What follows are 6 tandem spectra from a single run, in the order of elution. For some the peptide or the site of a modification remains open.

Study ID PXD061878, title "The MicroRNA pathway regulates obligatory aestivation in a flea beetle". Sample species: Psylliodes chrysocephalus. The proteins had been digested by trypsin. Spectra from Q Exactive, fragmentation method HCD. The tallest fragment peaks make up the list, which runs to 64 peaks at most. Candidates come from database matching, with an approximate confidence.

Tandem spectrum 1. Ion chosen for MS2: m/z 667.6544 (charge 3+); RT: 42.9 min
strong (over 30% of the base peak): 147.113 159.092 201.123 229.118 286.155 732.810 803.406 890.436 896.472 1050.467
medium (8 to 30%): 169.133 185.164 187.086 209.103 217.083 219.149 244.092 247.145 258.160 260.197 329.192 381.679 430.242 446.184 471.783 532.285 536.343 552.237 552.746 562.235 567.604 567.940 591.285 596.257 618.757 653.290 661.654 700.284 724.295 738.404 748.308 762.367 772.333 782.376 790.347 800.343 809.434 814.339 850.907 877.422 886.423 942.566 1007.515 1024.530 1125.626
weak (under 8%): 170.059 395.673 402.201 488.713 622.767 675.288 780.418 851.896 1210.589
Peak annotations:
147.113 y1
159.092 imm(W)
201.123 a2
209.103 internal-AH
217.083 internal-DT
229.118 b2
260.197 y2
395.673 b7++
488.713 b8++
536.343 y4
552.237 b5
552.746 b9++
567.604 y14+++
567.940 y14+++ isotope
591.285 y15+++
596.257 b10++
653.290 b6
724.295 b13-NH3++
732.810 b13++
738.404 y6
772.333 b7-H2O
782.376 y13++
790.347 b7
809.434 y7
814.339 b14++
850.907 y14++
877.422 y15-H2O++
886.423 y15++
896.472 y8
1007.515 y9-NH3
1024.530 y9
Best hit: DIAHDTHWQSASDYLIK picked at isotope +1 (prob. 0.99)
PTMs: none
Share of listed intensity explained: 56%

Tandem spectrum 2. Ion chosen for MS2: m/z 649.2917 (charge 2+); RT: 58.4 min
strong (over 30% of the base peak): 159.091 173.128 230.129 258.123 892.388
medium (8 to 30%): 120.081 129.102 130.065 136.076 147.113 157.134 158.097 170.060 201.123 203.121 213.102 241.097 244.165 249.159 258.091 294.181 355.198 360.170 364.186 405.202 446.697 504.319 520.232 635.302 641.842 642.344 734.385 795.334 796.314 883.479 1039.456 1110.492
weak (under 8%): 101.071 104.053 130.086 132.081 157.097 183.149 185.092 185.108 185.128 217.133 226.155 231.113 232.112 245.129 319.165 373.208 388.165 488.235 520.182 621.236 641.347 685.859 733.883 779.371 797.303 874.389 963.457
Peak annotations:
120.081 imm(F)
129.102 y1-H2O
130.086 y1-NH3
147.113 y1
159.091 imm(W)
217.133 internal-FP-CO
226.155 y2-H2O
230.129 a2
244.165 y2
245.129 internal-FP
258.091 internal-PC[Carbamidomethyl]
258.123 b2
355.198 y3-H2O
373.208 y3
446.697 y7++
488.235 y4
520.232 y8++
635.302 y5
795.334 y6
892.388 y7
1039.456 y8
1110.492 y9
Best hit: WAFPC[Carbamidomethyl]FDEPK picked at isotope +1 (prob. 0.99)
PTMs: carbamidomethylation on C5
Share of listed intensity explained: 54%

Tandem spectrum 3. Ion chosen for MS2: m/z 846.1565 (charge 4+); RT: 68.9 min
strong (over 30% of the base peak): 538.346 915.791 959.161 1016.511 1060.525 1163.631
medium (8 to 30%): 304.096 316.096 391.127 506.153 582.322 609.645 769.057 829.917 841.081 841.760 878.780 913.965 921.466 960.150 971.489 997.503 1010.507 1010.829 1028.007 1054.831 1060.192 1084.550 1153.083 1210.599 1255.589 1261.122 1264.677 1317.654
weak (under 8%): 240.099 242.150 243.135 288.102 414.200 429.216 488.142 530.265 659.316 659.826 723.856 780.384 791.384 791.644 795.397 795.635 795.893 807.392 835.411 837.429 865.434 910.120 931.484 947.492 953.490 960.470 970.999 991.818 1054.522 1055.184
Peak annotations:
242.150 internal-LQ
243.135 internal-LE
304.096 internal-MGD
316.096 b3-H2O
391.127 b4
414.200 internal-GDLQ
488.142 b5-H2O
506.153 b5
538.346 y4
609.645 y15+++
659.316 y10++
723.856 y11++
769.057 y19+++
780.384 y12++
795.397 y27++++
807.392 y20+++
829.917 y13++
841.081 y21+++
865.434 y14++
878.780 y22+++
913.965 y15++
921.466 y23+++
931.484 y7
959.161 y24+++
970.999 y16++
997.503 y25+++
1016.511 y26+++
1028.007 y17++
1060.192 y27+++
1060.525 y27+++ isotope
1084.550 y18++
1153.083 y19++
1210.599 y20++
1261.122 y21++
1317.654 y10
Best hit: DSMGDLQLTDHLNNPAVLERDDMFDHLIR picked at isotope +1 (prob. 0.98)
PTMs: none
Share of listed intensity explained: 69%

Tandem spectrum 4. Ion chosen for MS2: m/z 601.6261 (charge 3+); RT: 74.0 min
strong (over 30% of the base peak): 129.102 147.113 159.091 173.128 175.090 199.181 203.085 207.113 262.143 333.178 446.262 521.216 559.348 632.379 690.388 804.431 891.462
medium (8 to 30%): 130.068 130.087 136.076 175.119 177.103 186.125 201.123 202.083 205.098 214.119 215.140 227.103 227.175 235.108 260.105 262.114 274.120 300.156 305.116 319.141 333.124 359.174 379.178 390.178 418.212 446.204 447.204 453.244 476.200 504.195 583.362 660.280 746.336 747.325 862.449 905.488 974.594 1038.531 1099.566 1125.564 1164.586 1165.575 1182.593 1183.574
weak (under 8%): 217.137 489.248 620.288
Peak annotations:
129.102 y1-H2O
130.087 y1-NH3
147.113 y1
175.090 a2
177.103 internal-GF-CO
186.125 internal-NV-CO
199.181 internal-IL-CO
202.083 internal-SN
203.085 b2
205.098 internal-GF
207.113 internal-SF-CO
214.119 internal-NV
227.175 internal-IL
235.108 internal-SF
260.105 b3
262.143 y2
300.156 internal-LAD
319.141 internal-GFN
333.124 internal-SNM
333.178 y3
359.174 internal-NMI
390.178 internal-AGFN
418.212 internal-GFNV
446.262 y4
504.195 b5-NH3
521.216 b5
559.348 y5
620.288 b6
660.280 b7-NH3
690.388 y6
746.336 b8-H2O
804.431 y7
891.462 y8
1038.531 y9
1125.564 y10
1164.586 y11-H2O
1182.593 y11
Best hit: MAGFNVGSFSNMILADK picked at isotope +1 (prob. 0.99)
PTMs: none
Share of listed intensity explained: 67%

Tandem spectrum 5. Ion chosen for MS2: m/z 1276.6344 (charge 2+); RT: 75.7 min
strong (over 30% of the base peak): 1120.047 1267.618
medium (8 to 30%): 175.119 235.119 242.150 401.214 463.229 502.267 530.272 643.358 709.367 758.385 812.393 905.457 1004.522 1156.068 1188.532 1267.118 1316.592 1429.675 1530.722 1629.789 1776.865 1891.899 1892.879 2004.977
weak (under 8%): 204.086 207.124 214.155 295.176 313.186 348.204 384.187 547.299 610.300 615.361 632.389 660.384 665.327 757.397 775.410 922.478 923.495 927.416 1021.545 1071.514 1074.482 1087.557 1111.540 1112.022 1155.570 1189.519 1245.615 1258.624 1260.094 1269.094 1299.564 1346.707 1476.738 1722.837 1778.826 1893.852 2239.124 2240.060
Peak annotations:
175.119 y1
207.124 internal-PH-CO
214.155 a2
235.119 internal-PH
242.150 b2
295.176 b3-H2O
313.186 b3
348.204 internal-PHL
384.187 y3-NH3
401.214 y3
463.229 internal-PHLD
502.267 y4
530.272 b5-NH3
547.299 b5
610.300 internal-PHLDF
632.389 a6
643.358 b6-NH3
660.384 b6
665.327 y5
709.367 internal-PHLDFV
757.397 b7-H2O
758.385 b7-NH3
775.410 b7
812.393 y6
905.457 b8-NH3
922.478 b8
927.416 y7
1004.522 b9-NH3
1021.545 b9
1071.514 y17++
1074.482 y8
1111.540 y18-NH3++
1120.047 y18++
1155.570 y19++
1156.068 y19++ isotope
1188.532 y9
1267.118 parent-H2O++
1267.618 parent-NH3++
1299.564 y10-NH3
1316.592 y10
1346.707 b12-NH3
1429.675 y11
1530.722 y12
1629.789 y13
1722.837 b15-NH3
1776.865 y14
1891.899 y15
2004.977 y16
Best hit: QLAPHLDFVTLQNFDFYTPER picked at isotope +1 (prob. 0.99)
PTMs: none
Share of listed intensity explained: 85%

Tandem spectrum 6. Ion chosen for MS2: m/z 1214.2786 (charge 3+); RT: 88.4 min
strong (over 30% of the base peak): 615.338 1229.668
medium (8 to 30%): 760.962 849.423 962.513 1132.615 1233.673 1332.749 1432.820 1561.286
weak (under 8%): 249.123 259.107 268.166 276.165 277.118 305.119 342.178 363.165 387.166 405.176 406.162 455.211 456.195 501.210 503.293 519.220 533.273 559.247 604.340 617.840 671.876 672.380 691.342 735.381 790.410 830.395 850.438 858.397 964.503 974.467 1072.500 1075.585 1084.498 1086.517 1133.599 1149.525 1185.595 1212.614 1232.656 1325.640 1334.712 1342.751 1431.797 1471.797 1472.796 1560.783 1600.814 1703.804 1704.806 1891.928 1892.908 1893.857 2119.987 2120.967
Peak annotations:
249.123 a2
259.107 b2-H2O
268.166 internal-LPG
276.165 y2
277.118 b2
387.166 b3-H2O
405.176 b3
406.162 internal-FEE
455.211 internal-PELD
501.210 b4-H2O
503.293 y4
519.220 b4
604.340 y5
615.338 y11++
671.876 y12++
672.380 y12++ isotope
735.381 y6
849.423 y7
858.397 b7
962.513 y8
1075.585 y9
1086.517 b9
1132.615 y10
1149.525 b19++
1229.668 y11
1342.751 y12
1471.797 y13
1472.796 y13 isotope
1561.286 y27++
1600.814 y14
1704.806 b14
1892.908 b16
Best hit: EFQNPELDLFDKN[Deamidated]ITSFEELPGLLNMTNITR picked at isotope +1 (prob. 0.55); or EFQNPELDLFDKNITSFEELPGLLNMTNITR picked at isotope +2 (prob. 0.30)